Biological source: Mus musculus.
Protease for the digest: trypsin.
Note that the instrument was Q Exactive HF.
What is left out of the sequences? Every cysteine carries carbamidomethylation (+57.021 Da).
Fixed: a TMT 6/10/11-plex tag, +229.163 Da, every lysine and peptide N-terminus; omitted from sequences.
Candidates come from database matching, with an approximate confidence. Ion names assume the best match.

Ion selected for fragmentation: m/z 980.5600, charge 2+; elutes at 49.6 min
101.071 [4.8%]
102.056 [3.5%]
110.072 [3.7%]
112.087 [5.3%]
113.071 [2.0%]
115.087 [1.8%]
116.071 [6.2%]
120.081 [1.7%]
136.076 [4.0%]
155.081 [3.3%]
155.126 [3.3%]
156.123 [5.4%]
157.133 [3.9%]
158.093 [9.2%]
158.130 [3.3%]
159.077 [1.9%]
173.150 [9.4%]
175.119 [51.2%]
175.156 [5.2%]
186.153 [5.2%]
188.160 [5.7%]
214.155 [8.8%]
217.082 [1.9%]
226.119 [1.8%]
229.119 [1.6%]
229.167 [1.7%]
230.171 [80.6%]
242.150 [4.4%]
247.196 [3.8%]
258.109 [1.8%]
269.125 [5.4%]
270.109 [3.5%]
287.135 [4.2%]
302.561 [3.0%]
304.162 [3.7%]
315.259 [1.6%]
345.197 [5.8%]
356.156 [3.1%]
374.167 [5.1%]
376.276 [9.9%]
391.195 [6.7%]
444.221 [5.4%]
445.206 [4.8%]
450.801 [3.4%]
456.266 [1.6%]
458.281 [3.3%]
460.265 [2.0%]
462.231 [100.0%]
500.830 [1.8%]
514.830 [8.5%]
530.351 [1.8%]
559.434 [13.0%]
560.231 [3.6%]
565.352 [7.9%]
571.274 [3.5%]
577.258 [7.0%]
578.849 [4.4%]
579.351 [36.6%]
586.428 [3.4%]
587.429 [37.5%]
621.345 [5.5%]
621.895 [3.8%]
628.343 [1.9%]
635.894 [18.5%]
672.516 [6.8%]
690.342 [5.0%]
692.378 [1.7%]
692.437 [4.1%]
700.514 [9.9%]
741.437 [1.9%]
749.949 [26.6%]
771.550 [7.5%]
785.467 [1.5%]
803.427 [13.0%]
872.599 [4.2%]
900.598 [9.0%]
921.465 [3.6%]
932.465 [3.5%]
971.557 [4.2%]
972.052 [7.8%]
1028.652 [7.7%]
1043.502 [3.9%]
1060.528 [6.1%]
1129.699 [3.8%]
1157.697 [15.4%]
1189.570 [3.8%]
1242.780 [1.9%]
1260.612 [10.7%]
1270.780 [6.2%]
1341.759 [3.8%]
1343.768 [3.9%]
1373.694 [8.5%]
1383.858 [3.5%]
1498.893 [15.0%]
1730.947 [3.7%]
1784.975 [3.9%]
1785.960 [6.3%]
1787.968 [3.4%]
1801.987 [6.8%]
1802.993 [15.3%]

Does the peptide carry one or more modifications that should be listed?
The answer is no.

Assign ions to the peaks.
175.12 = y(1) +R; 304.16 = y(2) +E; 391.20 = y(3) +S; 462.23 = y(4) +A; 577.26 = y(5) +D; 690.34 = y(6) +L; 803.43 = y(7) +L; 932.47 = y(8) +E; 1060.53 = y(9) +Q; 1189.57 = y(10) +E; 1260.61 = y(11) +A; 1373.69 = y(12) +I; 587.43 = b(1) +K; 700.51 = b(2) +I; 771.55 = b(3) +A; 900.60 = b(4) +E; 1028.65 = b(5) +Q; 1157.70 = b(6) +E; 579.35 = b(6)^2+; 1270.78 = b(7) +L; 635.89 = b(7)^2+; 1383.86 = b(8) +L; 692.44 = b(8)^2+; 1498.89 = b(9) +D; 749.95 = b(9)^2+; 785.47 = b(10)^2+ +A; 158.09 = y(1)-NH3; 287.14 = y(2)-NH3; 374.17 = y(3)-NH3; 444.22 = y(4)-H2O; 445.21 = y(4)-NH3; 560.23 = y(5)-NH3; 1043.50 = y(9)-NH3; 741.44 = b(9)-NH3^2+; 559.43 = a(1); 672.52 = a(2); 872.60 = a(4); 1129.70 = a(6); 1242.78 = a(7); 971.56 = prec-H2O^2+; 972.05 = prec-NH3^2+; 159.08 = internal AS; 217.08 = internal SE; 229.12 = internal LD; 258.11 = internal EQ; 101.07 = imm Q; 102.06 = imm E; 112.09 = imm R-NH3; 230.17 = cleaved tag

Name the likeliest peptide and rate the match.
KIAEQELLDASER
Assignment confidence: secure, 99%

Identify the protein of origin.
Myosin-2 (Myh2, G3UW82), residues 1707 to 1719; the same sequence is also encoded elsewhere (other genes: 2).

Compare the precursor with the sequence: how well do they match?
Theoretical m/z 980.5594; mass error +0.6 ppm.